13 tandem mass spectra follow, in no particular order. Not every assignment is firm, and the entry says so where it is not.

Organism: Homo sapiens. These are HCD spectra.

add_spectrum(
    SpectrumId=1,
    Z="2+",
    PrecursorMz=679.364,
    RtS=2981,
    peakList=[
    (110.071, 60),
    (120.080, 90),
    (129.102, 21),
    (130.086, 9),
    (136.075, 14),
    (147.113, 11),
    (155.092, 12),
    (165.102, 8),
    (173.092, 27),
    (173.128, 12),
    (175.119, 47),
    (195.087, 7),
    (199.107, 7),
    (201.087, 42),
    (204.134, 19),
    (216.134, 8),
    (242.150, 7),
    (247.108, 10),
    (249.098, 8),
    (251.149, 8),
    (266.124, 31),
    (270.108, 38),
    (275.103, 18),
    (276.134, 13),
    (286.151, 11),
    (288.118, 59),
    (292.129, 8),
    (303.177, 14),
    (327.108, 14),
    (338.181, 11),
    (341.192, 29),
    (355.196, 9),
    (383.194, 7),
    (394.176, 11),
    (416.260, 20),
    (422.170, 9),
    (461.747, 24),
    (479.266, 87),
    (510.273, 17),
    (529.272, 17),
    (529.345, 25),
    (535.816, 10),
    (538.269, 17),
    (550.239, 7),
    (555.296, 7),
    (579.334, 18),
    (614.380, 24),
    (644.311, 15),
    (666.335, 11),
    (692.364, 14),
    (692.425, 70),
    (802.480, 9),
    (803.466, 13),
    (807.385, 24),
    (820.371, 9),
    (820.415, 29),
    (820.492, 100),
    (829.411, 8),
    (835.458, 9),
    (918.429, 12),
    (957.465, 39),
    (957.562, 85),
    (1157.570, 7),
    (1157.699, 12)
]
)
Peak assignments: 110.07 -> immonium H, 136.08 -> immonium Y, 173.09 -> a2+, 175.12 -> y1+, 201.09 -> b2+, 270.11 -> b3-H2O+, 286.15 -> y2-NH3+, 288.12 -> b3+, 303.18 -> y2+, 338.18 -> int. SIH, 383.19 -> b4-H2O+, 416.26 -> y3+, 479.27 -> y7++, 529.35 -> y4+
Candidate sequences:
1. AESIHQYLLQR - 99%
Observed mass: 1356.713 Da

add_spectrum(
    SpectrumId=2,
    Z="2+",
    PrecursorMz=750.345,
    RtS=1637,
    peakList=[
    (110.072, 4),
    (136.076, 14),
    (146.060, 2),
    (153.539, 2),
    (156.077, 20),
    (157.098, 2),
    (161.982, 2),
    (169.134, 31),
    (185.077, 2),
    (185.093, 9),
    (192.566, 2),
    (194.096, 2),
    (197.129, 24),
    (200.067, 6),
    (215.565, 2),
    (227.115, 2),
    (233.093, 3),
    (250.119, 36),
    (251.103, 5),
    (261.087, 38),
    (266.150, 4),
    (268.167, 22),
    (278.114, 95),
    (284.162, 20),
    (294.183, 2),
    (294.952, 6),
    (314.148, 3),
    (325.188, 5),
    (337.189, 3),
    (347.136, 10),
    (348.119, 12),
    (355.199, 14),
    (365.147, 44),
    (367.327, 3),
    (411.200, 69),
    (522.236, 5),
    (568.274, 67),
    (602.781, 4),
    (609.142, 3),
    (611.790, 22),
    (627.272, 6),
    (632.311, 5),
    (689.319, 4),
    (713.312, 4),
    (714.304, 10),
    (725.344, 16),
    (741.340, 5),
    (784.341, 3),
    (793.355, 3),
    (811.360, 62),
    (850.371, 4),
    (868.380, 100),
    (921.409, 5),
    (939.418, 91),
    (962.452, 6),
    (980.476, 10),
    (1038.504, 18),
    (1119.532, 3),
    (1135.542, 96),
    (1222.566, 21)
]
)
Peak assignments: 110.07 -> immonium H, 136.08 -> immonium Y, 156.08 -> y1+, 157.10 -> int. SP-CO, 169.13 -> int. PV-CO, 185.09 -> int. SP, 197.13 -> int. PV, 227.12 -> y2+, 233.09 -> int. YS-H2O, 250.12 -> a2+, 251.10 -> int. YS, 261.09 -> b2-NH3+, 266.15 -> int. SPV-H2O, 268.17 -> int. PVA, 278.11 -> b2+, 284.16 -> int. SPV, 314.15 -> y3+, 325.19 -> int. PVAG, 347.14 -> b3-H2O+, 348.12 -> b3-NH3+, 355.20 -> int. SPVA, 365.15 -> b3+, 411.20 -> y4+, 522.24 -> y5-H2O+, 568.27 -> y12++, 602.78 -> y13-H2O++, 611.79 -> y13++, 627.27 -> y6+, 632.31 -> b6+, 689.32 -> b7+, 714.30 -> y7+, 741.34 -> p-H2O++, 793.36 -> y8-H2O+, 811.36 -> y8+, 850.37 -> y9-H2O+, 868.38 -> y9+, 921.41 -> y10-H2O+, 939.42 -> y10+, 1135.54 -> y12+, 1222.57 -> y13+
Candidate sequences:
1. NYSPVAGPSSEPSAH - 99%
Observed mass: 1498.675 Da

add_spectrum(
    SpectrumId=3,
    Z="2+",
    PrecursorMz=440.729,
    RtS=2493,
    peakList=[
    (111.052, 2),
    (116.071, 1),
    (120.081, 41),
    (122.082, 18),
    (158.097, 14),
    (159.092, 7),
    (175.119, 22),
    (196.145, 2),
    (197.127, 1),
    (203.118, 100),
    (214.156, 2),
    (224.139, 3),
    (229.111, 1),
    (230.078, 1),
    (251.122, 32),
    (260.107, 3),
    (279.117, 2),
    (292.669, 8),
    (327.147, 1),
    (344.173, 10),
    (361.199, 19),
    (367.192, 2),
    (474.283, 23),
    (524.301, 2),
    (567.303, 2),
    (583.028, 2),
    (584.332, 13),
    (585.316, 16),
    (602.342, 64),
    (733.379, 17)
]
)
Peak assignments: 120.08 -> immonium F, 159.09 -> immonium W, 175.12 -> y1+, 251.12 -> a2+, 260.11 -> int. MQ, 279.12 -> b2+, 344.17 -> y2-NH3+, 361.20 -> y2+, 367.19 -> y5++, 474.28 -> y3+, 584.33 -> y4-H2O+, 585.32 -> y4-NH3+, 602.34 -> y4+, 733.38 -> y5+
Candidate sequences:
1. FMQIWR - 99%
Observed mass: 879.443 Da

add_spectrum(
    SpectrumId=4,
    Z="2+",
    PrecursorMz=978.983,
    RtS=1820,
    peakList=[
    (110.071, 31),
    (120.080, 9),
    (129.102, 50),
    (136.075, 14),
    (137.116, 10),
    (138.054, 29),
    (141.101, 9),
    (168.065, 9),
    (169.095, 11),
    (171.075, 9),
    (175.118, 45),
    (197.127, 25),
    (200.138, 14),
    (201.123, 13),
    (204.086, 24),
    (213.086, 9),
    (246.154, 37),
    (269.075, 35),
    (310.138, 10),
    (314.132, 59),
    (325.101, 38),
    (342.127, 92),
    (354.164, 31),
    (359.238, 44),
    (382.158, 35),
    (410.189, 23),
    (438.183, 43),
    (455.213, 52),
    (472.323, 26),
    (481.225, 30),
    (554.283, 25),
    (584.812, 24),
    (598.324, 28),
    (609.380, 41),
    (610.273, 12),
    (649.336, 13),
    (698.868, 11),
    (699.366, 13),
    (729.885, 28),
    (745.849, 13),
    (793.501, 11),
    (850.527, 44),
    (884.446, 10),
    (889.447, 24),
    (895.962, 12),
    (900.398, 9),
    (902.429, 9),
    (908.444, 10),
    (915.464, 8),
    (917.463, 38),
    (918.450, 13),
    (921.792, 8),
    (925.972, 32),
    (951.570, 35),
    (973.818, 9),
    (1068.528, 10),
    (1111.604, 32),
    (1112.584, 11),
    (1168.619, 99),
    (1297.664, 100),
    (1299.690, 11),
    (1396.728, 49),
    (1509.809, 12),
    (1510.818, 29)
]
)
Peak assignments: 110.07 -> immonium H, 175.12 -> y1+, 246.15 -> y2+, 359.24 -> y3+, 472.32 -> y4+, 584.81 -> y11++, 609.38 -> y5+, 649.34 -> y12++, 698.87 -> y13++, 699.37 -> y13++ iso1, 793.50 -> y7+, 850.53 -> y8+, 884.45 -> y16++, 951.57 -> y9+, 1111.60 -> y10+, 1168.62 -> y11+, 1297.66 -> y12+, 1396.73 -> y13+, 1509.81 -> y14+
Candidate sequences:
1. (+42.01)-M(+15.99)EEIVEGC(+57.02)TGALHILAR - 99%
Observed mass: 1955.951 Da

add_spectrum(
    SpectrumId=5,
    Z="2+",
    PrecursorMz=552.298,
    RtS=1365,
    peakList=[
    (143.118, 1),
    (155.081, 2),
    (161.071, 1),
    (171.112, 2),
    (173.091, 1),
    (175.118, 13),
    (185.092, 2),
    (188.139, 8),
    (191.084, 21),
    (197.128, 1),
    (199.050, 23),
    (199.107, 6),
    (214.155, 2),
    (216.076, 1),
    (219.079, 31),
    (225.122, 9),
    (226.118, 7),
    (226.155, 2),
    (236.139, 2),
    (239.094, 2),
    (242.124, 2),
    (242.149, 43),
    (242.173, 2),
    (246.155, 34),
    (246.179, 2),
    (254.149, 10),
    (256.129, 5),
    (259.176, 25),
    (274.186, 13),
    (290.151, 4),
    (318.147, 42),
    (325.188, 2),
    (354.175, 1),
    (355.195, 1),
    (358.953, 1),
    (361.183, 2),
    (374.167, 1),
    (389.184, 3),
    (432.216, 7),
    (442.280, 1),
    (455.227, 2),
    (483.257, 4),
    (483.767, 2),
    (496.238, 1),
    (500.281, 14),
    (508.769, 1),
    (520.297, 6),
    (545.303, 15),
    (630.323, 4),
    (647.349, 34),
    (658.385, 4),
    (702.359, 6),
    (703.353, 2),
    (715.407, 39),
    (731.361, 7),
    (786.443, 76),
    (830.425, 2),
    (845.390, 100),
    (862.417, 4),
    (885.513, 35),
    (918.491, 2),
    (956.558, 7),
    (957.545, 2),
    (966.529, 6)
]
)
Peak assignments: 143.12 -> int. AV-CO, 155.08 -> b2-CH4SO+, 171.11 -> int. AV, 175.12 -> y1+, 191.08 -> a2+, 219.08 -> b2+, 242.15 -> int. AVA, 246.16 -> y2+, 254.15 -> b3-CH4SO+, 290.15 -> a3+, 318.15 -> b3+, 325.19 -> b4-CH4SO+, 361.18 -> y3+, 389.18 -> b4+, 432.22 -> y4+, 520.30 -> p-CH4SO++, 545.30 -> y5+, 658.39 -> y6+, 715.41 -> y7+, 786.44 -> y8+, 885.51 -> y9+, 956.56 -> y10+
Candidate sequences:
1. M(+15.99)AVAGLLADAR - 99%
Observed mass: 1102.581 Da

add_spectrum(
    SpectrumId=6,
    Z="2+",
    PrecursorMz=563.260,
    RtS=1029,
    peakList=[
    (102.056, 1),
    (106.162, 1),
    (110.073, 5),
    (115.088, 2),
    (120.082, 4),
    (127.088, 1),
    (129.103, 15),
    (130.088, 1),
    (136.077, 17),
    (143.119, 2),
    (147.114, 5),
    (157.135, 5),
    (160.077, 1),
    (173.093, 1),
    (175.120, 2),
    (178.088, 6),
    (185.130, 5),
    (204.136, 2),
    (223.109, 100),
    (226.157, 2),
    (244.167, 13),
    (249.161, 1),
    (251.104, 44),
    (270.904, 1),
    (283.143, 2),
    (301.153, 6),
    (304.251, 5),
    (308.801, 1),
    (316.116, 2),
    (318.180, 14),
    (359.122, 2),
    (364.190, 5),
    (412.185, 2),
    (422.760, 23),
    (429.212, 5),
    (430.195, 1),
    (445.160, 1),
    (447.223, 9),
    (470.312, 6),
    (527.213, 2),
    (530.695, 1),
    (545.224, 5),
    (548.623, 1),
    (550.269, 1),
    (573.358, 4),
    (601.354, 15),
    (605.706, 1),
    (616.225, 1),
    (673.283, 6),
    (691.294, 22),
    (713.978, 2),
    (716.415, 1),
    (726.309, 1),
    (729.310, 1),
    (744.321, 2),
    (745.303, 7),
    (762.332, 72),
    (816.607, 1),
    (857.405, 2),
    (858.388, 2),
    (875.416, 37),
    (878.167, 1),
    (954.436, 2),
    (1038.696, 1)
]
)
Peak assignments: 102.06 -> immonium E, 129.10 -> y1-H2O+, 130.09 -> y1-NH3+, 136.08 -> immonium Y, 147.11 -> y1+, 157.14 -> int. IA-CO, 185.13 -> int. IA, 204.14 -> y2+, 223.11 -> a2+, 251.10 -> b2+, 301.15 -> y3-NH3+, 316.12 -> int. AED, 318.18 -> y3+, 359.12 -> int. DEN, 364.19 -> b3+, 429.21 -> y4-H2O+, 430.20 -> y4-NH3+, 445.16 -> int. AEDE, 447.22 -> y4+, 545.22 -> y5-NH3+, 673.28 -> y6-H2O+, 691.29 -> y6+, 744.32 -> y7-H2O+, 745.30 -> y7-NH3+, 762.33 -> y7+, 857.41 -> y8-H2O+, 858.39 -> y8-NH3+, 875.42 -> y8+
Candidate sequences:
1. SYIAEDENGK - 99%
Observed mass: 1124.505 Da

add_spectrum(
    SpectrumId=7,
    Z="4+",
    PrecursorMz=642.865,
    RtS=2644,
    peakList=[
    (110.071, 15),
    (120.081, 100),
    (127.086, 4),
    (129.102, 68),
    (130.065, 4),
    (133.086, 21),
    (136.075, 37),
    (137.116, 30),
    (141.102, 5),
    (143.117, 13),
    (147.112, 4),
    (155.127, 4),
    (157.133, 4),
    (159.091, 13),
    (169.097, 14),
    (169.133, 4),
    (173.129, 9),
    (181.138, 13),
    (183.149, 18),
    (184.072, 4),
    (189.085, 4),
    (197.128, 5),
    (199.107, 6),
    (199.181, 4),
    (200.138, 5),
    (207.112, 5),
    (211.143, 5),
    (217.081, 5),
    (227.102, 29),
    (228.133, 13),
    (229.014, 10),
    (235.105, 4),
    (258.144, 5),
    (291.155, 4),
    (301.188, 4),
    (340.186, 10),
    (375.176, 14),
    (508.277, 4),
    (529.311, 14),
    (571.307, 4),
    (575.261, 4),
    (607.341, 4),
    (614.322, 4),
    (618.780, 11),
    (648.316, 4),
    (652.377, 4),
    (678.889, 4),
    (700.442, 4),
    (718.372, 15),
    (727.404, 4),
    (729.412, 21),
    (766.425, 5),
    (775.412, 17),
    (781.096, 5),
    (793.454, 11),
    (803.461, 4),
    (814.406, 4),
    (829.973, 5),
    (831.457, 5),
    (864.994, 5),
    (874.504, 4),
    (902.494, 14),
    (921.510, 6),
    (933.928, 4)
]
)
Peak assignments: 129.10 -> y1-H2O+, 147.11 -> y1+, 211.14 -> b2-NH3+, 301.19 -> y3+, 529.31 -> y9++, 614.32 -> b6+, 652.38 -> y18+++, 678.89 -> y12++, 727.40 -> b7+, 729.41 -> y13++, 781.10 -> y22+++, 793.45 -> y14++, 831.46 -> y7+, 921.51 -> y17++
Candidate sequences:
1. KVQSGNINAAKTIADIIRTC(+57.02)LGPK - 90%
Observed mass: 2567.431 Da

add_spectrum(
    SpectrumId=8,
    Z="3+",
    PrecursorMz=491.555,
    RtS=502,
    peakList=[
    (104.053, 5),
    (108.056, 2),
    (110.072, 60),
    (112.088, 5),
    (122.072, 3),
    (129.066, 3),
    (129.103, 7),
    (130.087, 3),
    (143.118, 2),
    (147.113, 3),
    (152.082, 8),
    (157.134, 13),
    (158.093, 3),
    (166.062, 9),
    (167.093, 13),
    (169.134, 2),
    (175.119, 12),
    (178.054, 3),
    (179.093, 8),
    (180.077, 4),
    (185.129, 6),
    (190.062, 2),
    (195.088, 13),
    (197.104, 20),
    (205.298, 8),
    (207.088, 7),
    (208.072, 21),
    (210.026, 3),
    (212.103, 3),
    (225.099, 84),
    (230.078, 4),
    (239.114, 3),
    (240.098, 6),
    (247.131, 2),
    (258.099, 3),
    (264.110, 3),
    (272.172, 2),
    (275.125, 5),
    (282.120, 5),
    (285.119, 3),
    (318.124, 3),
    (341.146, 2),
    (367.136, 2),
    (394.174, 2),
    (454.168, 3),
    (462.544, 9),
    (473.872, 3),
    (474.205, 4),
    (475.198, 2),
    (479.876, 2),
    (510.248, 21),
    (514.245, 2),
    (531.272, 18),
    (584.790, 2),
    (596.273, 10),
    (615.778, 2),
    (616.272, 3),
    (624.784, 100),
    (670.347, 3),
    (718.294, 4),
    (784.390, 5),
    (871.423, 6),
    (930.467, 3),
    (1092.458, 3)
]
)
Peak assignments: 104.05 -> immonium M, 110.07 -> immonium H, 112.09 -> immonium R-NH3, 158.09 -> y1-NH3+, 167.09 -> int. HG-CO, 175.12 -> y1+, 195.09 -> int. HG, 197.10 -> a2+, 207.09 -> b2-H2O+, 225.10 -> b2+, 230.08 -> int. GGD, 264.11 -> b3-H2O+, 282.12 -> b3+, 318.12 -> y2-NH3+, 367.14 -> int. HGGD, 454.17 -> b5+, 462.54 -> y12+++, 510.25 -> y8++, 514.25 -> y4-NH3+, 531.27 -> y4+, 596.27 -> y10++, 615.78 -> y11-H2O++, 616.27 -> y11-NH3++, 624.78 -> y11++, 670.35 -> y5-NH3+, 784.39 -> y6-NH3+, 871.42 -> y7-NH3+
Candidate sequences:
1. SHGGDMSNRPVC(+57.02)R - 90%
Observed mass: 1471.643 Da

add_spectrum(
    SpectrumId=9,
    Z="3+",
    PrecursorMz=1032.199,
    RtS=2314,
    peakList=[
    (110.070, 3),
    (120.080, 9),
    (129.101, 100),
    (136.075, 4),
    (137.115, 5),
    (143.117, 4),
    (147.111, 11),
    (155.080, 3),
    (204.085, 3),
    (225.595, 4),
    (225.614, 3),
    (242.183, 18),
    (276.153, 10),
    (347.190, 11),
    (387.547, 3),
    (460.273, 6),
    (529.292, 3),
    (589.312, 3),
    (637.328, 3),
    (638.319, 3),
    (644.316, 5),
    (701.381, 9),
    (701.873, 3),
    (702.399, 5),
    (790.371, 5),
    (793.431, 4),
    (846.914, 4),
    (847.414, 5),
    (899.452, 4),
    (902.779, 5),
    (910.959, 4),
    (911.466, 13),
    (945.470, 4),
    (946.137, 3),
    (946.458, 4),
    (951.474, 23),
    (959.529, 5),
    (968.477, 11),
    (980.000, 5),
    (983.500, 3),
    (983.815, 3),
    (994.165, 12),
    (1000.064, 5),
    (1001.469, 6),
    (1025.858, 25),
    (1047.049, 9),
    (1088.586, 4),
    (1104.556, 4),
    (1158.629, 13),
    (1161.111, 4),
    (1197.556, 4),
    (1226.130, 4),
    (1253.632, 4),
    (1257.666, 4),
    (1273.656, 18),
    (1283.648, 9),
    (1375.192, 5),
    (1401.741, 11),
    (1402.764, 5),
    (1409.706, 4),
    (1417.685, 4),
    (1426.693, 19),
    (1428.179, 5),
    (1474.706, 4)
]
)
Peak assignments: 129.10 -> y1-H2O+, 136.08 -> immonium Y, 147.11 -> y1+, 242.18 -> b2+, 276.15 -> y2+, 347.19 -> y3+, 460.27 -> y4+, 529.29 -> b5+, 589.31 -> y5+, 637.33 -> y11++, 644.32 -> b6+, 701.38 -> y12++, 702.40 -> y6+, 790.37 -> b14++, 793.43 -> y14++, 846.91 -> b15++, 847.41 -> b15++ iso1, 910.96 -> b16++, 911.47 -> b16++ iso1, 959.53 -> y8+, 968.48 -> b17++, 994.17 -> y26+++, 1001.47 -> b9+, 1025.86 -> p-H2O+++, 1047.05 -> y18++, 1104.56 -> y19++, 1158.63 -> y10+, 1161.11 -> y20++, 1273.66 -> y11+, 1401.74 -> y12+, 1409.71 -> b25++, 1417.69 -> y25-H2O++, 1426.69 -> y25++
Candidate sequences:
1. LKGTEDELDKYSEALKDAQEKLELAEK as its M+1 isotope - 90%
Observed mass: 3093.575 Da (M+1 peak)

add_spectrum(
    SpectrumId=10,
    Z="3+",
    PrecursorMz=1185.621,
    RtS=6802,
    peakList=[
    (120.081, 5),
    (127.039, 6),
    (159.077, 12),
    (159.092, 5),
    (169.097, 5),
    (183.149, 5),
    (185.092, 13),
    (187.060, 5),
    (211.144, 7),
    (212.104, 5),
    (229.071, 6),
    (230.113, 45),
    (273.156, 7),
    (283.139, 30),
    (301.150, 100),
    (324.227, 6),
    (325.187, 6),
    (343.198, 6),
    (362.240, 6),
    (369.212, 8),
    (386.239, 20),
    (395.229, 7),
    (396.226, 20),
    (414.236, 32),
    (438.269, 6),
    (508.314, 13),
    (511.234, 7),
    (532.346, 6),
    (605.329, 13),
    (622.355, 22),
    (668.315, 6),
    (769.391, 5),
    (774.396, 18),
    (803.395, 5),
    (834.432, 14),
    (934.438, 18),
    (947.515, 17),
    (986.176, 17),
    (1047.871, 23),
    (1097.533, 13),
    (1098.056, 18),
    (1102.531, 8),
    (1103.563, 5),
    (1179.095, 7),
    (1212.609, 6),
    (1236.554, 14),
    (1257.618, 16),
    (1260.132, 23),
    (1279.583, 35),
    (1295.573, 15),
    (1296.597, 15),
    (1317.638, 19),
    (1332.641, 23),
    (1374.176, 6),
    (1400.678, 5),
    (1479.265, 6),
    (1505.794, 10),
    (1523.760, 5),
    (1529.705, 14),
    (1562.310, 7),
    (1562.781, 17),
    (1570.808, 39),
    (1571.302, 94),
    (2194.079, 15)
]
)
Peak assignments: 120.08 -> immonium F, 159.08 -> b2+, 159.09 -> immonium W, 183.15 -> int. LP-CO, 185.09 -> int. PS, 211.14 -> int. LP, 212.10 -> b3-H2O+, 230.11 -> b3+, 273.16 -> a4+, 283.14 -> b4-H2O+, 301.15 -> b4+, 324.23 -> int. PIL, 362.24 -> y3+, 369.21 -> int. ALPS, 386.24 -> a5+, 395.23 -> int. LPSP, 396.23 -> b5-H2O+, 414.24 -> b5+, 508.31 -> int. PSPIL, 532.35 -> y5+, 1260.13 -> y21++, 1317.64 -> y22++, 1374.18 -> y23++, 1479.27 -> y25++, 1562.31 -> y27-H2O++, 1562.78 -> y27-NH3++, 1571.30 -> y27++, 2194.08 -> y18+
Candidate sequences:
1. SAAALPSPILN(+0.98)PDIPYNQLFINNEWQDAVSKK - 75%
2. SAAALPSPILNPDIPYNQLFINNEWQDAVSKK as its M+1 isotope - 10%
The 1 Da shift has two readings: isotope or deamidation.
Observed mass: 3553.841 Da

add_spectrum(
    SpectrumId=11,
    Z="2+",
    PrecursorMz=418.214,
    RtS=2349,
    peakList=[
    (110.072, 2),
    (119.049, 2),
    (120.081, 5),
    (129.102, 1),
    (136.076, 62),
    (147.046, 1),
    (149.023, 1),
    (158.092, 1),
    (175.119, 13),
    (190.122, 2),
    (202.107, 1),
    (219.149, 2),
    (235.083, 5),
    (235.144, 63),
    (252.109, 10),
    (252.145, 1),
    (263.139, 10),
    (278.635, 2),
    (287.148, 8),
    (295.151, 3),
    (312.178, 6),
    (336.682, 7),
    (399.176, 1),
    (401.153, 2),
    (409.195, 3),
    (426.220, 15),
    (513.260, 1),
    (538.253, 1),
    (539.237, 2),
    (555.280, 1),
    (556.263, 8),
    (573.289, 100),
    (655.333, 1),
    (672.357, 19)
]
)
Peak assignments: 110.07 -> immonium H, 120.08 -> immonium F, 136.08 -> immonium Y, 158.09 -> y1-NH3+, 175.12 -> y1+, 235.14 -> a2+, 252.11 -> int. NH, 263.14 -> b2+, 278.64 -> y4-NH3++, 287.15 -> y4++, 295.15 -> y2-NH3+, 312.18 -> y2+, 336.68 -> y5++, 399.18 -> int. FNH, 409.20 -> y3-NH3+, 426.22 -> y3+, 555.28 -> y4-H2O+, 556.26 -> y4-NH3+, 573.29 -> y4+, 655.33 -> y5-NH3+, 672.36 -> y5+
Candidate sequences:
1. YVFNHR - 99%
Observed mass: 834.413 Da

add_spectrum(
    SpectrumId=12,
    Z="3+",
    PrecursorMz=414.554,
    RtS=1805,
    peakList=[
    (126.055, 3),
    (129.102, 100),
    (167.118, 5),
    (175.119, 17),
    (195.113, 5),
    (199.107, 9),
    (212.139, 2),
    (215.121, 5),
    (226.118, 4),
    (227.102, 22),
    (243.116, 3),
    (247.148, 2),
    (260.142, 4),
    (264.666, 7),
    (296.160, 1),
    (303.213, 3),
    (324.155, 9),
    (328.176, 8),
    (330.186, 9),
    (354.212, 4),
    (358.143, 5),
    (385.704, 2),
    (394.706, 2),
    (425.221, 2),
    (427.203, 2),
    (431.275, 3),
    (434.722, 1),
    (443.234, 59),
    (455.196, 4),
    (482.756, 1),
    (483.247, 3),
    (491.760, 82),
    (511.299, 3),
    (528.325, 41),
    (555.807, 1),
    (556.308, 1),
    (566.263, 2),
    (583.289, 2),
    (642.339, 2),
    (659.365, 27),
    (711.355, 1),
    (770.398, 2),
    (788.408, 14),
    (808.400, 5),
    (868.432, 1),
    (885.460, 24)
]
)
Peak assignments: 167.12 -> int. PP-CO, 175.12 -> y1+, 195.11 -> int. PP, 199.11 -> int. PE-CO, 226.12 -> int. PQ, 227.10 -> int. PE, 243.12 -> b2-NH3+, 260.14 -> b2+, 264.67 -> y4++, 303.21 -> y2+, 324.16 -> int. PPE, 328.18 -> y8+++, 330.19 -> y5++, 354.21 -> int. PQK, 358.14 -> int. PEM, 385.70 -> y6-H2O++, 394.71 -> y6++, 431.28 -> y3+, 434.72 -> y7-NH3++, 443.23 -> y7++, 455.20 -> int. PPEM, 482.76 -> y8-H2O++, 483.25 -> y8-NH3++, 491.76 -> y8++, 511.30 -> y4-NH3+, 528.33 -> y4+, 555.81 -> y9++, 556.31 -> y9++ iso1, 566.26 -> b5-NH3+, 583.29 -> b5+, 642.34 -> y5-NH3+, 659.37 -> y5+, 770.40 -> y6-H2O+, 788.41 -> y6+, 868.43 -> y7-NH3+, 885.46 -> y7+
Candidate sequences:
1. MKPPEMPQKR - 99%
Observed mass: 1240.640 Da

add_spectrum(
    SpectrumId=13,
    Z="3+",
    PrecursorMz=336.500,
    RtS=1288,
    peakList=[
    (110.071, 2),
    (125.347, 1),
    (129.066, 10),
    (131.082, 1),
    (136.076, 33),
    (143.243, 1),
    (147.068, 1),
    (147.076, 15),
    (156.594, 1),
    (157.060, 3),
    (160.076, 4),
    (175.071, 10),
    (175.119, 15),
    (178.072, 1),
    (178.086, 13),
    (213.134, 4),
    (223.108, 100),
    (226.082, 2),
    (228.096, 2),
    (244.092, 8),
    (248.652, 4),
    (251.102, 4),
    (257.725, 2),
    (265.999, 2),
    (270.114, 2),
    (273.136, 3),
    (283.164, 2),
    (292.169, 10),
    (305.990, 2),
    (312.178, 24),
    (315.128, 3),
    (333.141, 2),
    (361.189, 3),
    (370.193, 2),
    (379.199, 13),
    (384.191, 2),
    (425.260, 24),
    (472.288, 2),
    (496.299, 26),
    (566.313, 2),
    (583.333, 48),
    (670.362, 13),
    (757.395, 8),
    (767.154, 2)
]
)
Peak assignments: 110.07 -> immonium H, 136.08 -> immonium Y, 147.08 -> int. SS-CO, 156.59 -> y2++, 157.06 -> int. SS-H2O, 175.07 -> int. SS, 175.12 -> y1+, 213.13 -> y3++, 223.11 -> a2+, 248.65 -> y4++, 251.10 -> b2+, 283.16 -> y5-H2O++, 292.17 -> y5++, 312.18 -> y2+, 333.14 -> int. SSSA, 370.19 -> y7-H2O++, 379.20 -> y7++, 425.26 -> y3+, 496.30 -> y4+, 583.33 -> y5+, 670.36 -> y6+, 757.40 -> y7+
Candidate sequences:
1. SYSSSAIHR - 99%
Observed mass: 1006.478 Da